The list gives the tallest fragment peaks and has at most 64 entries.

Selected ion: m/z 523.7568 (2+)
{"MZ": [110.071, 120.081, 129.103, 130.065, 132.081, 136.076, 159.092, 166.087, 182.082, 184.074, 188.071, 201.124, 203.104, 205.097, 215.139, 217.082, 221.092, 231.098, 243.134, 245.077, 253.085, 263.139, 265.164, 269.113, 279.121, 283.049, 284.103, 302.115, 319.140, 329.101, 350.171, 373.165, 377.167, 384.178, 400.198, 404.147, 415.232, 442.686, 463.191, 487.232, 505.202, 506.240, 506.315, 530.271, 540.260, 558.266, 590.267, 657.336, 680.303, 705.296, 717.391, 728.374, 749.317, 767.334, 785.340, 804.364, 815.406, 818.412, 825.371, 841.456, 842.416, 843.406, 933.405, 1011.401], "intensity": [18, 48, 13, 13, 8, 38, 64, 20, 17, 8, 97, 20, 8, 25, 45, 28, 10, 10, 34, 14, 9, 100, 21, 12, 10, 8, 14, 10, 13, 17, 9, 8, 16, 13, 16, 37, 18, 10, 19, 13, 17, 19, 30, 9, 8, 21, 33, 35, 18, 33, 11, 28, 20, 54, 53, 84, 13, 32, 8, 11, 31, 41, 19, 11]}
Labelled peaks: 263.139 b2+, 159.092 imm. W, 136.076 imm. Y, 657.336 b6+, 842.416 b8+, 728.374 b7+, 205.097 y1+, 558.266 b5+, 110.071 imm. H, 400.198 b3+, 487.232 b4+, 384.178 y7-NH3++, 319.140 y2+, 302.115 y2-NH3+, 530.271 a5+, 540.260 b5-H2O+
Match: YVHSAVANW
Confidence: 0.99
Elemental formula: C49H67N13O13 | Theoretical neutral mass: 1045.4981 Da | Explained intensity: 29% | Backbone bonds with an ion: 7 of 8 | Protein match: C-Jun-amino-terminal kinase-interacting protein 3 (MAPK8IP3, Q9UPT6) | Residues: 981-989 | Organism: Homo sapiens | Observed mass: 1045.499 Da | Residues the ladder does not order: Y1-V2

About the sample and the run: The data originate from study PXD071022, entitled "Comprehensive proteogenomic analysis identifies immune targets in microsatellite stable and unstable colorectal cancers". The sample was taken from Homo sapiens. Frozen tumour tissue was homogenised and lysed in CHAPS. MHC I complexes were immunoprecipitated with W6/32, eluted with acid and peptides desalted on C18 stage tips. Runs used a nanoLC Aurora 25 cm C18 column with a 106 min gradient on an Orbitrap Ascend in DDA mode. Sample conditions: material: primary tumor tissue (large intestine); clinical group: colorectal adenocarcinoma; extract: HLA class I peptides (W6/32 immunoprecipitation). Digestion enzyme: none used. The experiment used Orbitrap Ascend as its mass spectrometer.